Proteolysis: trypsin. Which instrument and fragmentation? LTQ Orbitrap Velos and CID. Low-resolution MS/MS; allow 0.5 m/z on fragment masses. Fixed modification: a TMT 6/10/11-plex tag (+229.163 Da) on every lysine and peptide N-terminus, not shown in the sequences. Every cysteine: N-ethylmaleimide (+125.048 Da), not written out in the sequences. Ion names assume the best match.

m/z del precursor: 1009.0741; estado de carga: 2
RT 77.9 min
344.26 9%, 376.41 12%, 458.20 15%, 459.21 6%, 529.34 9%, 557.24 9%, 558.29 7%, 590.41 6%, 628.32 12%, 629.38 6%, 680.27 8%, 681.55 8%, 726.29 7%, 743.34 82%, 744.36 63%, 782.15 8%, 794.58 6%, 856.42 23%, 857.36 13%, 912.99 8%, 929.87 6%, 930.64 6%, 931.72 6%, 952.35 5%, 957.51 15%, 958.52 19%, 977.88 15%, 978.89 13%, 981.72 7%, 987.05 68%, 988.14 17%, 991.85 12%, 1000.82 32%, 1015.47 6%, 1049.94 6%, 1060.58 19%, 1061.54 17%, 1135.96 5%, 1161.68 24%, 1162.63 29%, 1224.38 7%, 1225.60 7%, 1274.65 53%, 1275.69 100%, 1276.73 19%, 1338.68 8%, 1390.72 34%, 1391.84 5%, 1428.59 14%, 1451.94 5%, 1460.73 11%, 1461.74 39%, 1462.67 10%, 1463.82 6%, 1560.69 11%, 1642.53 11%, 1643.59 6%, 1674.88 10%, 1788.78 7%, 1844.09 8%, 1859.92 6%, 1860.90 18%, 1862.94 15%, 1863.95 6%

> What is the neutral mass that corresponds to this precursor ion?
By the relation M = (m/z − 1.00728) × 2, M is 2016.134 Da.

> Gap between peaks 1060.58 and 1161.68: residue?
Here the gap is 101.10, a match for threonine (T) with its residue mass of 101.05.

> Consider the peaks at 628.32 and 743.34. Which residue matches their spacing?
A residue mass of 115.03, that of aspartate (D), matches the observed gap of 115.02.

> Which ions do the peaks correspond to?
680.27 y5, 1060.58 y9, 1161.68 y10, 1274.65 y11, 1460.73 y13, 344.26 b1, 458.20 b2, 557.24 b3, 628.32 b4, 743.34 b5, 856.42 b6, 957.51 b7, 726.29 b5-17, 529.34 a3, 1000.82 parent-17(2+), 459.21 b2 M+1, 629.38 b4 M+1, 857.36 b6 M+1

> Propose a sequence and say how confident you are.
NNVADITGPIILQTYR
Confidence: secure

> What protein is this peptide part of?
Neutrophil cytosol factor 1 (Ncf1, Q09014), residues 147 to 162.

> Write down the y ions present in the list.
y5, y9, y10, y11 and y13.

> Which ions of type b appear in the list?
b1, b2, b3, b4, b5, b6 and b7.

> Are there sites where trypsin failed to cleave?
None.